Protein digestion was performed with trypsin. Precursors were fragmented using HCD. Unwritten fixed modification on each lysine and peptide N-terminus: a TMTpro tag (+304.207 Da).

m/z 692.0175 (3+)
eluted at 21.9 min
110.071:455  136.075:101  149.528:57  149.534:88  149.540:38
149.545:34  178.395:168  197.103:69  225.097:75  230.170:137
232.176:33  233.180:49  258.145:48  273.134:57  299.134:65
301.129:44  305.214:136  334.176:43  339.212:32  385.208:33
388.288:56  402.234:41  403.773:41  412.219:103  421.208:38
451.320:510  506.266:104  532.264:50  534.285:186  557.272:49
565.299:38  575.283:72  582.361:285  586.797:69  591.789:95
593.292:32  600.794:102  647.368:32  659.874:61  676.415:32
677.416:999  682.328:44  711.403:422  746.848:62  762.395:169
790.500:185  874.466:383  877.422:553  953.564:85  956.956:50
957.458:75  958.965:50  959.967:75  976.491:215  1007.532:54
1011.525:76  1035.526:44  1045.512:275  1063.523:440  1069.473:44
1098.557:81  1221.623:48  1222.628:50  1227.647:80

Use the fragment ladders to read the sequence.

Given a precursor m/z of 692.0175 and a charge of 3+, the neutral mass equals 2073.031 Da.

The y ladder begins at 19.018 (water plus a proton) and is read from the C-terminus:
y1 451.320: +432.302 = K(+304.21)
y2 582.361: +131.041 = M
y3 711.403: +129.042 = E
y4 874.466: +163.063 = Y
y5 1011.525: +137.059 = H
y6 1098.557: +87.032 = S
Intact peptide (MH+) less the final y ion: 975.48 = a gap (residues unknown)

b ladder, read from the N-terminal end, beginning with a proton (1.007):
b2 534.285: +533.278 = a gap that could be D + N, after taking off the terminal +304.21
b3 647.368: +113.083 = L/I
b4 762.395: +115.027 = D
b5 877.422: +115.027 = D
b6 976.491: +99.069 = V
b7 1063.523: +87.032 = S

Sequence with mass gaps: <533.278>LDDVSHYEMK. Read L as L or I.

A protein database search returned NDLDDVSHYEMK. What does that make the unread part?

Gap 533.278 -> [TMTpro]-ND (533.277)
The peptide's calculated mass is 2073.033 Da.

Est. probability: 99%
Fragment matches:
110.071 → imm. H
136.075 → imm. Y
197.103 → int. SH-28
225.097 → int. SH
273.134 → int. HY-28
301.129 → int. HY
305.214 → cleaved tag
451.320 → y1
506.266 → y5^2+
534.285 → b2
582.361 → y2
591.789 → b8-18^2+
600.794 → b8^2+
647.368 → b3
682.328 → b9^2+
711.403 → y3
746.848 → b10^2+
762.395 → b4
874.466 → y4
877.422 → b5
976.491 → b6
1011.525 → y5
1035.526 → a7
1045.512 → b7-18
1063.523 → b7
1098.557 → y6